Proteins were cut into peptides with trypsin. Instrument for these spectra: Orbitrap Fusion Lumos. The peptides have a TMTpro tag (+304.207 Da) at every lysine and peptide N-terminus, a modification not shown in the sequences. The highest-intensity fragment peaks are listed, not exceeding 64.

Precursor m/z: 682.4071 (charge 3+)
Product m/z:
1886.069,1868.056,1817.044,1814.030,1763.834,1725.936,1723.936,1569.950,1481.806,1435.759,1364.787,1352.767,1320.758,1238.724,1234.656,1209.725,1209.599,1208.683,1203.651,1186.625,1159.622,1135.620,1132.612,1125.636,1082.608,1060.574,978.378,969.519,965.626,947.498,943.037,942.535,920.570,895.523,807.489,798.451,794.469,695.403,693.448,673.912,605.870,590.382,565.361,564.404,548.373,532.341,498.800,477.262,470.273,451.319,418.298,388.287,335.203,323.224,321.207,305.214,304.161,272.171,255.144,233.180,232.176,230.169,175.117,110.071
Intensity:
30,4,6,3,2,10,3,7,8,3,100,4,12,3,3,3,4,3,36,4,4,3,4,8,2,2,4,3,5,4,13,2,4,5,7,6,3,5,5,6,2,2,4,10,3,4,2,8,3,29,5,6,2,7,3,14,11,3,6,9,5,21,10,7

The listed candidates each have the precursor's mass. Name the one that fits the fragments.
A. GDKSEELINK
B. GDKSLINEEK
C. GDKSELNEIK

Result: C, GDKSELNEIK. Totals of matched b and y ions: 6 for A, 3 for B and 11 for C.

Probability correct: 99%
Fragment annotation: intact tag at 305.21; y1 at 451.32; b2 at 477.26; b4^2 at 498.80; y2 at 564.40; y3 at 693.45; y4 at 807.49; y5 at 920.57; b5 at 1125.64; b6 at 1238.72; b7 at 1352.77; b8 at 1481.81